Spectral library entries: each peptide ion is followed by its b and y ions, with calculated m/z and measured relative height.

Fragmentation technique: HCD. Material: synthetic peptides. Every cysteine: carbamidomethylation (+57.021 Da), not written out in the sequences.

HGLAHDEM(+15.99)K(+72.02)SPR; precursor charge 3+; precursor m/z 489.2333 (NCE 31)
175.119	31 y1
180.106	1 y3++
195.088	26 b2
258.638	69 b5++
280.164	22 y4++
308.172	14 b3
316.151	100 b6++
353.681	5 y5++
359.204	43 y3
379.209	57 b4
380.672	49 b7++
418.203	1 y6++
454.190	11 b8++
475.716	1 y7++
516.268	19 b5
544.245	10 y8++
554.248	11 b9++
559.320	32 y4
579.764	10 y9++
597.764	1 b10++
631.295	9 b6
636.306	7 y10++
646.290	3 b11++
664.817	42 y11++
706.355	16 y5
760.337	6 b7
835.398	13 y6
907.373	2 b8
950.425	25 y7
1087.484	3 y8
1107.489	1 b9

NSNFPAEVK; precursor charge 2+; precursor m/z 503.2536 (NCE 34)
147.113	24 y1
202.082	46 b2
246.181	33 y2
272.160	5 y5++
316.125	12 b3
345.695	1 y6++
375.224	9 y3
446.261	18 y4
463.194	4 b4
543.314	100 y5
560.246	2 b5
690.382	31 y6
804.425	20 y7
891.457	7 y8

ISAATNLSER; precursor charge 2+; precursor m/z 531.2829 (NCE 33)
175.119	41 y1
201.123	100 b2
272.160	12 b3
304.162	9 y2
360.188	1 y6++
391.194	30 y3
431.225	2 y8++
504.278	5 y4
558.288	1 b6
618.321	12 y5
719.368	73 y6
790.405	3 y7
861.442	4 y8

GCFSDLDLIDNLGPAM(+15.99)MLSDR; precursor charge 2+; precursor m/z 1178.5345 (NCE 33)
175.119	71 y1
290.146	9 y2
365.128	5 b3
377.178	37 y3
452.160	4 b4
490.262	21 y4
567.187	11 b5
621.302	19 y5
768.338	9 y6
908.382	5 b8
936.428	42 y8
993.449	100 y9
1106.533	18 y10
1220.576	34 y11
1335.603	54 y12
1448.687	28 y13
1561.771	11 y14
1676.798	13 y15

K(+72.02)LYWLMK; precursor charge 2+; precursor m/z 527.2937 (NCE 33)
147.113	100 y1
278.153	85 y2
314.207	69 b2
391.237	54 y3
477.271	43 b3
577.317	45 y4
663.350	16 b4
740.380	90 y5
853.464	54 y6

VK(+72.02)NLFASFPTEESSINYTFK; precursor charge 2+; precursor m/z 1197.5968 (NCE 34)
147.113	9 y1
294.181	15 y2
300.192	82 b2
395.229	19 y3
414.235	100 b3
527.319	31 b4
558.292	22 y4
672.335	45 y5
674.387	7 b5
745.424	11 b6
785.419	13 y6
872.451	17 y7
959.483	23 y8
979.525	6 b8
1088.526	14 y9
1217.568	12 y10
1318.616	7 y11
1415.669	89 y12
1562.737	16 y13
1649.769	26 y14
1720.807	25 y15
1867.875	9 y16

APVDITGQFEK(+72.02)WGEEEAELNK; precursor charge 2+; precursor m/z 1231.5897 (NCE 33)
147.113	34 y1
169.097	34 b2
261.156	28 y2
268.166	14 b3
374.240	37 y3
383.193	100 b4
496.277	27 b5
503.282	28 y4
574.320	18 y5
961.447	19 y8
1018.469	38 y9
1204.548	41 y10
1680.775	14 y13

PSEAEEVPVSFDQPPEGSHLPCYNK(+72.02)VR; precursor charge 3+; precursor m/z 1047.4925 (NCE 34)
175.119	100 y1
185.092	39 b2
314.135	91 b3
385.172	95 b4
514.214	64 b5
643.257	83 b6
742.325	53 b7

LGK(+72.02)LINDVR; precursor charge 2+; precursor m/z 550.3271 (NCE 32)
171.113	11 b2
175.119	44 y1
274.187	66 y2
365.216	1 y6++
371.229	100 b3
389.214	6 y3
465.274	12 y7++
484.313	18 b4
493.785	4 y8++
503.257	31 y4
597.397	3 b5
616.341	82 y5
729.425	79 y6
826.467	1 b7
929.541	6 y7
986.563	40 y8

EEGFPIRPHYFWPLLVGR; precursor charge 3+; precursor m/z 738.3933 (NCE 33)
175.119	18 y1
232.140	3 y2
259.092	12 b2
316.114	16 b3
327.719	8 y6++
331.209	4 y3
444.293	15 y4
532.270	6 b9++
557.377	9 y5
613.801	8 b10++
654.430	85 y6
687.336	3 b11++
770.930	7 y12++
827.472	6 y13++
829.420	3 b7
840.509	27 y7
875.999	100 y14++
949.533	6 y15++
978.044	45 y16++
987.577	21 y8
1042.565	5 y17++
1063.532	10 b9
1150.641	9 y9
1226.595	3 b10
1384.752	12 y11

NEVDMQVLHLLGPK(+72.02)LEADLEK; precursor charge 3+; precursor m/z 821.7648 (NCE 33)
147.113	15 y1
244.093	100 b2
276.155	12 y2
343.161	34 b3
389.239	16 y3
458.188	12 b4
504.266	12 y4
509.277	2 y8++
533.753	5 b9++
557.803	23 y9++
575.304	22 y5
586.314	8 y10++
704.346	23 y6
717.287	2 b6
767.927	14 y13++
816.356	2 b7
817.430	26 y7
824.469	3 y14++
874.004	3 y15++
929.440	2 b8
938.033	4 y16++
1003.553	9 y17++
1017.546	10 y8
1061.067	22 y18++
1066.499	5 b9
1110.601	25 y19++
1114.599	34 y9
1171.620	86 y10
1179.583	6 b10
1284.705	45 y11
1292.667	7 b11
1349.688	5 b12
1397.789	28 y12
1534.848	21 y13
1646.857	2 b14
1647.932	7 y14

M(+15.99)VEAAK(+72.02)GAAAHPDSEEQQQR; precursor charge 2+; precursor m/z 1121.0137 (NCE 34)
175.119	7 y1
247.111	11 b2
303.178	3 y2
376.154	12 b3
431.236	3 y3
447.191	11 b4
518.228	7 b5
559.295	11 y4
627.279	4 y10++
688.337	9 y5
698.316	3 y12++
718.344	3 b6
733.835	2 y13++
762.345	6 y14++
775.365	2 b7
817.380	2 y6
846.403	3 b8
862.403	5 y15++
897.922	2 y16++
904.412	37 y7
917.440	4 b9
933.440	5 y17++
988.477	3 b10
997.962	2 y18++
1019.439	5 y8
1116.492	100 y9
1125.536	4 b11
1253.551	26 y10
1324.588	20 y11
1337.615	1 b13
1395.625	16 y12
1466.662	8 y13
1523.683	29 y14
1723.799	9 y15
1794.837	4 y16
1865.874	2 y17

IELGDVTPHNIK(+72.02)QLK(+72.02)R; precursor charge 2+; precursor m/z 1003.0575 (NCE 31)
175.119	52 y1
243.134	47 b2
356.218	6 b3
375.235	14 y2
413.239	6 b4
488.319	5 y3
528.266	21 b5
590.844	20 y8++
595.314	2 b11++
616.378	12 y4
627.335	10 b6
639.370	37 y9++
689.894	5 y10++
728.383	15 b7
739.428	27 y11++
759.402	1 b13++
796.941	6 y12++
815.944	1 b14++
816.494	15 y5
825.435	27 b8
825.452	27 y13++
881.994	35 y14++
929.578	15 y6
946.515	32 y15++
962.494	12 b9
1043.621	23 y7
1076.537	8 b10
1180.680	8 y8
1189.621	14 b11
1277.732	100 y9
1378.780	27 y10
1389.737	1 b12
1477.849	4 y11
1630.880	1 b14
1762.981	2 y14
1830.996	2 b15

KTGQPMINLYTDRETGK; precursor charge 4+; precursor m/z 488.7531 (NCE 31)
147.113	57 y1
204.134	9 y2
230.150	2 b2
256.645	20 b5++
287.171	3 b3
353.180	17 y6++
403.704	14 y7++
415.230	100 b4
434.225	6 y4
485.235	38 y8++
492.271	6 b9++
512.283	32 b5
541.777	13 y9++
598.799	40 y10++
643.323	21 b6
655.341	52 y11++
705.353	24 y6
756.407	8 b7
769.388	12 y13++
806.400	19 y7
870.450	2 b8
969.464	31 y8
1082.548	6 y9